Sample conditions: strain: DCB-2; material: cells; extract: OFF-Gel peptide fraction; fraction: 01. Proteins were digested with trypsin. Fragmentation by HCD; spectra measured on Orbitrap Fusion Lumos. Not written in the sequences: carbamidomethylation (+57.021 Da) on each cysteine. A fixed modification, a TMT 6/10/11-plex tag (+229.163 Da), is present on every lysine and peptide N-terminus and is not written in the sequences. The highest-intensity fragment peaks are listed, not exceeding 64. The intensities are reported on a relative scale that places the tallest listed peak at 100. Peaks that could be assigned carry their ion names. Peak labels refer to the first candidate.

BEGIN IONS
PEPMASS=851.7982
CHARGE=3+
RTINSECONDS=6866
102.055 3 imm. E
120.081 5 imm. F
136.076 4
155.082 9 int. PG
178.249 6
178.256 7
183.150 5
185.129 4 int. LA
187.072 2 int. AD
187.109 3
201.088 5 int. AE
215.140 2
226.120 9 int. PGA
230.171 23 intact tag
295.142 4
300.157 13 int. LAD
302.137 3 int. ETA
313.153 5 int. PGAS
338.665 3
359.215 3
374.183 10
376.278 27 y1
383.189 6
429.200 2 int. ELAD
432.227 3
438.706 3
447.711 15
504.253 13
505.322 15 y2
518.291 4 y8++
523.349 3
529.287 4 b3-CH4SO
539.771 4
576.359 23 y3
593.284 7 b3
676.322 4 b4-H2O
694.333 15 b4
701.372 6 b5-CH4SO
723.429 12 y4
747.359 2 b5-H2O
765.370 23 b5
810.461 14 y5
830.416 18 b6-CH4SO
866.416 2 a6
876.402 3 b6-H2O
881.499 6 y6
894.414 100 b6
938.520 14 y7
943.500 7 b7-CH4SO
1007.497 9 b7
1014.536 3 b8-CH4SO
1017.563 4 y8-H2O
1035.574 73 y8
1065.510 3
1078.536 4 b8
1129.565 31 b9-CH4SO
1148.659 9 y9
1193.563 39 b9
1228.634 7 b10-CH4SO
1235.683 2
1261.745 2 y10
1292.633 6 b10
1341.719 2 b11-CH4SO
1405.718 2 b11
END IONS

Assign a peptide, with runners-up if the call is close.
M(+15.99)SETAELADVILPGASFAEK (confidence 99%)

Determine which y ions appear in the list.
y1, y2, y3, y4, y5, y6, y7, y8, y9 and y10.

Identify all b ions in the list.
b3, b4, b5, b6, b7, b8, b9, b10 and b11.